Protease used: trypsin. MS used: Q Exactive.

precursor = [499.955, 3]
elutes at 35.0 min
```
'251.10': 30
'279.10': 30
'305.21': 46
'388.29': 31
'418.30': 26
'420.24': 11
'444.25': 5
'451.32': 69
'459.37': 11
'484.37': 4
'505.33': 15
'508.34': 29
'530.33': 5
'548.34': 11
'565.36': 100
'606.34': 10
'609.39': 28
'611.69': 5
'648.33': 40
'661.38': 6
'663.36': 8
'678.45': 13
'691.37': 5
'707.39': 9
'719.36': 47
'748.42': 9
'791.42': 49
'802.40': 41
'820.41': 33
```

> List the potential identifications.
(tmtpro)-DNGGATINK(tmtpro)
Probability correct: 99%

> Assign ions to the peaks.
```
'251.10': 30 n/a
'279.10': 30 n/a
'305.21': 46 whole tag
'388.29': 31 n/a
'418.30': 26 n/a
'420.24': 11 b(1)
'444.25': 5 n/a
'451.32': 69 y(1)
'459.37': 11 n/a
'484.37': 4 n/a
'505.33': 15 n/a
'508.34': 29 n/a
'530.33': 5 n/a
'548.34': 11 y(2)-NH3
'565.36': 100 y(2)
'606.34': 10 n/a
'609.39': 28 n/a
'611.69': 5 n/a
'648.33': 40 b(4)
'661.38': 6 n/a
'663.36': 8 n/a
'678.45': 13 y(3)
'691.37': 5 a(5)
'707.39': 9 n/a
'719.36': 47 b(5)
'748.42': 9 n/a
'791.42': 49 n/a
'802.40': 41 b(6)-H2O
'820.41': 33 b(6)
```

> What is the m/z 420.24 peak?
Identity of m/z 420.24: b(1) - the first residue (D), charge 1+.

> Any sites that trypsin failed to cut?
Missed sites: 0.

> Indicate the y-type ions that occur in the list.
y1, y2 and y3.

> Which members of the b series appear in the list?
b1, b4, b5 and b6.